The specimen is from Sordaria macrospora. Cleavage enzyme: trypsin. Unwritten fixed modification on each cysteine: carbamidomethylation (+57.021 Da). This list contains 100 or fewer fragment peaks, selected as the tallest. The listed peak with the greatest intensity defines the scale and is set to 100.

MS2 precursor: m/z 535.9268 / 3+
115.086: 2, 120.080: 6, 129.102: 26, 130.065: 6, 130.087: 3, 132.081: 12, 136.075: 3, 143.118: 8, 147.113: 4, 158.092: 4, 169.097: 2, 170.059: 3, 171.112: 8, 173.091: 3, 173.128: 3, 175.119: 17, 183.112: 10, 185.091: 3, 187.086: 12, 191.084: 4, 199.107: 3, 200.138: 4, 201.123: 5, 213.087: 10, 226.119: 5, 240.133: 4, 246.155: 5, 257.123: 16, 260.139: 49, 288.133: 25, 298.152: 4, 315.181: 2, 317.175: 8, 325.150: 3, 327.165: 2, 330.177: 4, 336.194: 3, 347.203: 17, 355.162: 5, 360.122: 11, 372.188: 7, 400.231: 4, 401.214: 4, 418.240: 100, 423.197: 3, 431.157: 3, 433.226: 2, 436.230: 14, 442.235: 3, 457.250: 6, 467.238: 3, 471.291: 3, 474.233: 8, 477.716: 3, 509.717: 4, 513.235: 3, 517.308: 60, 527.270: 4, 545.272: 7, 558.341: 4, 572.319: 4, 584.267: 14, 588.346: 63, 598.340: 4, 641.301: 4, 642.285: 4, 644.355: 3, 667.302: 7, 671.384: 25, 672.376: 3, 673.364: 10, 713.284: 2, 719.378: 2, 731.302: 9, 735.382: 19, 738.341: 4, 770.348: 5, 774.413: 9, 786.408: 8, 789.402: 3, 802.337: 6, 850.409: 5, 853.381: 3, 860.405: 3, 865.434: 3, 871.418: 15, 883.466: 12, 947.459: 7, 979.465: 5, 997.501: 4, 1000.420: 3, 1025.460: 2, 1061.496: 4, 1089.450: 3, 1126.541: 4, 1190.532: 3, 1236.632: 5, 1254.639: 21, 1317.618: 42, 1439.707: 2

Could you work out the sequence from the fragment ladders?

The precursor ion (m/z 535.9268, charge 3+) has a neutral mass of 1604.759 Da.

Start at 19.018 (water plus a proton) and follow the y series from the C-terminus:
y1 175.119: +156.101 = R
y2 246.155: +71.036 = A
y3 347.203: +101.048 = T
y4 418.240: +71.037 = A
y5 517.308: +99.068 = V
y6 588.346: +71.038 = A
y7 735.382: +147.036 = M(+15.99)
y8 850.409: +115.027 = D
y9 947.459: +97.050 = P
y10 1061.496: +114.037 = N
Interval from the last y ion to the full peptide (MH+): 544.27 = an unassigned stretch

From the N-terminus, the b series, with one proton (1.007) as its origin:
b2 288.133: +287.126 = a gap, perhaps M + R, or T + W
b4 545.272: +257.139 = a gap, perhaps E + K, or R + T

What the steps support is [gap 287.126][gap 257.139]NPDM[Oxidation]AVATAR; they leave the rest open.

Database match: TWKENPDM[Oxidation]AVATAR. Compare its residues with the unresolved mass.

Gap 287.126 -> TW (287.127)
Gap 257.139 -> KE (257.138)
The peptide's calculated mass is 1604.762 Da.

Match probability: 0.99
Explained peaks: [(143.118, "int. AV-CO"), (158.092, "y1-NH3"), (171.112, "int. AV"), (173.091, "int. AT"), (175.119, "y1"), (185.091, "int. PD-CO"), (213.087, "int. PD"), (246.155, "y2"), (260.139, "a2"), (288.133, "b2"), (315.181, "int. WK"), (330.177, "y3-NH3"), (347.203, "y3"), (360.122, "int. PDM[Oxidation]"), (372.188, "int. KEN"), (400.231, "y4-H2O"), (401.214, "y4-NH3"), (418.240, "y4"), (431.157, "int. PDM[Oxidation]A"), (442.235, "y9-CH4SO^2+"), (474.233, "y9^2+"), (509.717, "b8^2+"), (517.308, "y5"), (545.272, "b4"), (588.346, "y6"), (641.301, "b5-H2O"), (642.285, "b5-NH3"), (671.384, "y7-CH4SO"), (735.382, "y7"), (786.408, "y8-CH4SO"), (850.409, "y8"), (853.381, "b7-H2O"), (883.466, "y9-CH4SO"), (947.459, "y9"), (997.501, "y10-CH4SO"), (1000.420, "b8-H2O"), (1025.460, "b9-CH4SO"), (1061.496, "y10"), (1126.541, "y11-CH4SO"), (1254.639, "y12-CH4SO")]